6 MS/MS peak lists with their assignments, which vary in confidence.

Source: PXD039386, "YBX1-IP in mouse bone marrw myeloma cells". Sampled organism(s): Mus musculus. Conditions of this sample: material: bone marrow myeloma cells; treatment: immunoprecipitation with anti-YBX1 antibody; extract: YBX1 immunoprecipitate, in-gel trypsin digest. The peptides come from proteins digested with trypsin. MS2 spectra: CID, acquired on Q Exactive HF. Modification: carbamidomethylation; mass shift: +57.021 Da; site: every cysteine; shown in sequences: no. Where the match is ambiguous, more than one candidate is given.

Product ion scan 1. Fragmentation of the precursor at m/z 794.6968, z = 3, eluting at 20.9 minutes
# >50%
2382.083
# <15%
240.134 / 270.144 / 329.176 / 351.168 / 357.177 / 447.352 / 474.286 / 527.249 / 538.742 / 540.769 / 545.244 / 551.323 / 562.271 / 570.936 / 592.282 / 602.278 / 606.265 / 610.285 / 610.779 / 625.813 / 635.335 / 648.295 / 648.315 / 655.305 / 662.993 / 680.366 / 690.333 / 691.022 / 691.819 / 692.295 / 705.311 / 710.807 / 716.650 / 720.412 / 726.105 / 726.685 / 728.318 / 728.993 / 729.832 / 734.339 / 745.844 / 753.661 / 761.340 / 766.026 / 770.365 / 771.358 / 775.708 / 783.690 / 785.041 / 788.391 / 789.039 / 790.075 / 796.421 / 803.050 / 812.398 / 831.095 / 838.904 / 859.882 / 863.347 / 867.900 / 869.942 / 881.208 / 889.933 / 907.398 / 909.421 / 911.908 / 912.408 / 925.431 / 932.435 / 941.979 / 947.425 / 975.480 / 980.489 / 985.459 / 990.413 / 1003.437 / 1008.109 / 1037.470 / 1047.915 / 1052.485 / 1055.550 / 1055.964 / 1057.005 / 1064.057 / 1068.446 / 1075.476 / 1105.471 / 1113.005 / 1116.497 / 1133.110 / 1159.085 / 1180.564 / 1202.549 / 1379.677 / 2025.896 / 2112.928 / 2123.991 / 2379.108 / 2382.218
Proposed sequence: S[Dehydrated]LSSGFSPEEAQQQDEEFEKK
Estimated confidence: very weak
Next best: SLS[Dehydrated]SGFSPEEAQQQDEEFEKK (very weak); SLSS[Dehydrated]GFSPEEAQQQDEEFEKK (very weak)
Too few site-determining ions to place the modification firmly.
Labelled peaks (top candidate): 551.323 [y4+], 680.366 [y5+], 1052.485 [y8+], 1180.564 [y9+], 690.333 [y11++], 867.900 [y14++], 2025.896 [y17+], 2112.928 [y18+], 270.144 [b3+], 357.177 [b4+], 648.295 [b7+], 1003.437 [b10+], 1202.549 [b12+], 907.398 [y7-NH3+], 745.844 [y12-H2O++], 2382.083 [p+]

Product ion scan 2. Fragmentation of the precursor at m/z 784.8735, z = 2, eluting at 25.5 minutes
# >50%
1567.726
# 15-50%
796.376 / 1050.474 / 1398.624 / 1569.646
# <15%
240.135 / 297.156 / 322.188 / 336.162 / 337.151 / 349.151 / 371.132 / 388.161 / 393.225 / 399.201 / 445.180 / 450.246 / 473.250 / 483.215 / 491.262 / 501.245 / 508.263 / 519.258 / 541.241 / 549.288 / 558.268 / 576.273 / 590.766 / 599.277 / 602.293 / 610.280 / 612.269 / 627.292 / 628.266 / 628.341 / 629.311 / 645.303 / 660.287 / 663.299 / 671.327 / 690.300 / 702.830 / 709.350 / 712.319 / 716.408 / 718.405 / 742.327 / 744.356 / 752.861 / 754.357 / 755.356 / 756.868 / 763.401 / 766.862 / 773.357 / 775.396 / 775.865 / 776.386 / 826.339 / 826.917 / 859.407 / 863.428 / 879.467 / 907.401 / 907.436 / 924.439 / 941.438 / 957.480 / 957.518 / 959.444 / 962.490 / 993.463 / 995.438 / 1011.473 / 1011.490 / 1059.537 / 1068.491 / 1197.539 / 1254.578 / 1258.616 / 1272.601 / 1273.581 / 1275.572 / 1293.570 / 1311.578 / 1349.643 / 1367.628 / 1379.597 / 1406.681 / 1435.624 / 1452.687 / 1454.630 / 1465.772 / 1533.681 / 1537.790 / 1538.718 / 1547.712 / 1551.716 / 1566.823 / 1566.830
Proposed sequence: GLSGGFGS[Dehydrated]QSVCGAFR
Estimated confidence: strong
Next best: -
Share of listed intensity explained: 37% | Cleavages seen: 13 of 15 | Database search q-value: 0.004 | Residues the ladder does not order: G1-L2, F15-R16
Labelled peaks: 322.188 [y2+], 393.225 [y3+], 450.246 [y4+], 610.280 [y5+], 709.350 [y6+], 796.376 [y7+], 924.439 [y8+], 993.463 [y9+], 1050.474 [y10+], 1197.539 [y11+], 599.277 [y11++], 1254.578 [y12+], 1311.578 [y13+], 1398.624 [y14+], 519.258 [b6+], 576.273 [b7+], 645.303 [b8+], 773.357 [b9+], 959.444 [b11+], 907.401 [y8-NH3+], 590.766 [y11-NH3++], 1293.570 [y13-H2O+], 240.135 [b3-H2O+], 297.156 [b4-H2O+], 501.245 [b6-H2O+], 558.268 [b7-H2O+], 627.292 [b8-H2O+], 755.356 [b9-H2O+], 941.438 [b11-H2O+], 491.262 [a6+], 775.865 [p-H2O++], 349.151 [internal-SGGF]

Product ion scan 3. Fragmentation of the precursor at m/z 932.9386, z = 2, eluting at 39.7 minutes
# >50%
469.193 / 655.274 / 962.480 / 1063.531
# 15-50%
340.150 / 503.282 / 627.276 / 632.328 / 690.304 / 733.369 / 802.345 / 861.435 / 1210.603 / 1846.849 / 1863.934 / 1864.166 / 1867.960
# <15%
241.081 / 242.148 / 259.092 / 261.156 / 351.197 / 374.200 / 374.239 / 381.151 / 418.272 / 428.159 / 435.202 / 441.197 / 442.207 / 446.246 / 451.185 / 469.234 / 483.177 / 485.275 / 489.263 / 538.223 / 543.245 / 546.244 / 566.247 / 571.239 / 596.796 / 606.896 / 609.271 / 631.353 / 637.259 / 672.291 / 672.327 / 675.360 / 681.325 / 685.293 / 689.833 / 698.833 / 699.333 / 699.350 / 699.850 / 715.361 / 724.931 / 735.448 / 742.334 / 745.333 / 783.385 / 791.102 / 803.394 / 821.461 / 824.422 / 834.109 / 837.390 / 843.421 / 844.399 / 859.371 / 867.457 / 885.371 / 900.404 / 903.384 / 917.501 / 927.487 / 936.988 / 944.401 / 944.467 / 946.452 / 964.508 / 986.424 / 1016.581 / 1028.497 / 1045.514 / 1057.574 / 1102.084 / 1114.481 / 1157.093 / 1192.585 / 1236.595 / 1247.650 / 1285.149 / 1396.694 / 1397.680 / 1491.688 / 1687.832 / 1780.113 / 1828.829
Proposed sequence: [Glu->pyro-Glu]-EVEEWFTTQTEELNK
Estimated confidence: moderate
Next best: -
Labelled peaks: 261.156 [y2+], 374.239 [y3+], 503.282 [y4+], 632.328 [y5+], 733.369 [y6+], 861.435 [y7+], 962.480 [y8+], 1063.531 [y9+], 1210.603 [y10+], 1396.694 [y11+], 698.833 [y11++], 340.150 [b3+], 469.193 [b4+], 655.274 [b5+], 802.345 [b6+], 903.384 [b7+], 485.275 [y4-H2O+], 715.361 [y6-H2O+], 843.421 [y7-H2O+], 844.399 [y7-NH3+], 944.467 [y8-H2O+], 1045.514 [y9-H2O+], 1192.585 [y10-H2O+], 596.796 [y10-H2O++], 689.833 [y11-H2O++], 451.185 [b4-H2O+], 637.259 [b5-H2O+], 885.371 [b7-H2O+], 986.424 [b8-H2O+], 1114.481 [b9-H2O+], 441.197 [a4+], 627.276 [a5+], 241.081 [internal-EE-H2O], 259.092 [internal-EE], 435.202 [internal-WFT], 699.333 [y11++ 13C]

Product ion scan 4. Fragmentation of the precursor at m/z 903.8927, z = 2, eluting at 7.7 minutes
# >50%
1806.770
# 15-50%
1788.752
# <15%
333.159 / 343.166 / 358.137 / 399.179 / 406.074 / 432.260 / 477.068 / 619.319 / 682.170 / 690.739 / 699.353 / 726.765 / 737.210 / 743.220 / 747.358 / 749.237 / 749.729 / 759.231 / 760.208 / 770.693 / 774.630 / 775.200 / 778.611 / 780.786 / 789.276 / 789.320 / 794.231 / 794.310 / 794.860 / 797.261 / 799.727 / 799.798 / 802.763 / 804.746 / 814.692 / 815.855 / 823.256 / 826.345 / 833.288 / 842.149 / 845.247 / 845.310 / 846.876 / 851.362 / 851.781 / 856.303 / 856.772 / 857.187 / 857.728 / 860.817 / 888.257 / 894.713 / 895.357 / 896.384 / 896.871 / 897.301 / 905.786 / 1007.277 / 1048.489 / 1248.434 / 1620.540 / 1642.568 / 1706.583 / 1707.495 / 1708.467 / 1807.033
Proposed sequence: QNDSAENETAEGEEKR
Estimated confidence: weak
Next best: -
Labelled peaks: 432.260 [y3+], 747.358 [y6+], 1048.489 [y9+], 358.137 [b3+], 1806.770 [p+]

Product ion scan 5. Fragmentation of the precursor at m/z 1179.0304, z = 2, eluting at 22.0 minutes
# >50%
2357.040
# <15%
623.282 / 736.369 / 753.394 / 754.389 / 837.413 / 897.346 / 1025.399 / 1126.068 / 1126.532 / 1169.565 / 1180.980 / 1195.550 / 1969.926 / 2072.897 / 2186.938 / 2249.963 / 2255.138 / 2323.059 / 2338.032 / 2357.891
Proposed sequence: VANPSGNLTDTYVQDCGDGT[Dehydrated]YK
Estimated confidence: very weak
Next best: VANPSGNLTDTYVQDCGD[Dehydrated]GTYK (very weak)
Too few site-determining ions to place the modification firmly.
Labelled peaks (top candidate): 897.346 [y8+], 1025.399 [y9+], 2072.897 [y19+], 2186.938 [y20+], 753.394 [b8+], 623.282 [b7-NH3+], 736.369 [b8-NH3+], 837.413 [b9-NH3+], 2357.040 [p+]

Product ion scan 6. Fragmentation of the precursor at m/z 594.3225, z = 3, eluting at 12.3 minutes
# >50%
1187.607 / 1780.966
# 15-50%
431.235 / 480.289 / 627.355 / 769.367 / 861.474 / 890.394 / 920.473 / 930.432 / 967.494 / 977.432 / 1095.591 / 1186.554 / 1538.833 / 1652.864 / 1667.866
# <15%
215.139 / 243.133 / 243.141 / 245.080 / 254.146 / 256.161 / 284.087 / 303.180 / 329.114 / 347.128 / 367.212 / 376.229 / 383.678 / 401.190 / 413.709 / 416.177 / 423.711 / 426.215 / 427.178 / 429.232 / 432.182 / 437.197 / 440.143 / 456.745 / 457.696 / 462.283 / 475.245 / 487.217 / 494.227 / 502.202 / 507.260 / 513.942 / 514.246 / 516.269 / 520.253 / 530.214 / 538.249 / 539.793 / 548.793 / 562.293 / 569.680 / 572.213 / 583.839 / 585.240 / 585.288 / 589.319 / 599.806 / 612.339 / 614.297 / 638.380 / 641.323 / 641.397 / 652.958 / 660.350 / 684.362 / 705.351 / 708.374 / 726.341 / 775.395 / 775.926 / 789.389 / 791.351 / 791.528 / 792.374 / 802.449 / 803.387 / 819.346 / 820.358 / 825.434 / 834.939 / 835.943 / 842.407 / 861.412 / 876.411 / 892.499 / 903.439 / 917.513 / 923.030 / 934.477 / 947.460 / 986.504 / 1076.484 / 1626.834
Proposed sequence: LEDTVKPHPHFLT[Dehydrated]HK
Estimated confidence: strong
Next best: -
Share of listed intensity explained: 22% | Cleavages seen: 8 of 14 | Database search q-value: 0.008 | Source protein: Unconventional myosin-Ic (Myo1c, Q9WTI7) | Residues the ladder does not order: D3-V5, P7-H8, P9-H10, T13-K15
Labelled peaks: 367.212 [y3+], 480.289 [y4+], 627.355 [y5+], 861.474 [y7+], 431.235 [y7++], 1095.591 [y9+], 612.339 [y10++], 1538.833 [y13+], 1667.866 [y14+], 243.133 [b2+], 920.473 [b8+], 462.283 [y4-H2O+], 539.793 [y9-NH3++], 825.434 [y14-H2O++], 215.139 [a2+]